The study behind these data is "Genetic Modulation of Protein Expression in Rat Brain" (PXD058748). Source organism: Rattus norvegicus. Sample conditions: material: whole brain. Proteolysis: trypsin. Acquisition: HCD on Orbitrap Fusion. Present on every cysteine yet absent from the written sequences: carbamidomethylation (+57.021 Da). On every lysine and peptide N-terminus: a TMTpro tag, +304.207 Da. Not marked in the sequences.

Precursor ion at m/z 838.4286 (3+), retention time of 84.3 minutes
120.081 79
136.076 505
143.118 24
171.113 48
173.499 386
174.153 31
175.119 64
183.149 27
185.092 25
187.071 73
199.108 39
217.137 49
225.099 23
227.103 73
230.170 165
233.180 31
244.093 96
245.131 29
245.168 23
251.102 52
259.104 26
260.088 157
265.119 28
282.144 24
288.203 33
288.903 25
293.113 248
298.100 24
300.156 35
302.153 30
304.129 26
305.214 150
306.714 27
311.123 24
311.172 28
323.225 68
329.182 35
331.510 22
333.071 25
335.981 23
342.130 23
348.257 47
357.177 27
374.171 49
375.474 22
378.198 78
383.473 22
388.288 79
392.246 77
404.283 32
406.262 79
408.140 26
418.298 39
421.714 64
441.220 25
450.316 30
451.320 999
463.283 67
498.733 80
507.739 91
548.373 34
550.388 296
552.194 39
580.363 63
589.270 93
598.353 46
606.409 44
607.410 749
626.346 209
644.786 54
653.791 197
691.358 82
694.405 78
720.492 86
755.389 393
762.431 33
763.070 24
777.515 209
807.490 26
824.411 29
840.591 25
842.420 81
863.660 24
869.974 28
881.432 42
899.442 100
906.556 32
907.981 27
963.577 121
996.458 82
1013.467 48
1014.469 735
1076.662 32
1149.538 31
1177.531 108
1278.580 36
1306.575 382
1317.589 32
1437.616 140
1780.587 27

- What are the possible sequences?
  * TGYESGDYEMLGEGLGVK: near certain, 99%

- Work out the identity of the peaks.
  451.320 y1; 607.410 y3; 1014.469 b7; 136.076 immonium Y; 755.389 b4; 1306.575 b9; 550.388 y2; 293.113 int YE; 626.346 b3; 777.515 y5; 260.088 int SGD; 305.214 tag ion; 1437.616 b10; 963.577 y7; 1177.531 b8; 899.442 b6; 244.093 int GEG; 720.492 y4; 996.458 b7-18; 842.420 b5; 406.262 b1; 187.071 int GE; 463.283 b2; 374.171 int EML; 217.137 int ML-28; 171.113 int LG; 598.353 a3; 881.432 b6-18; 1278.580 a9; 300.156 int LGE; 1076.662 y8; 906.556 y6; 1149.538 a8; 302.153 int MLG; 824.411 b5-18; 245.131 int ML; 265.119 int YE-28; 357.177 int LGEG; 408.140 int DYE; 143.118 int LG-28; 282.144 int LGE-18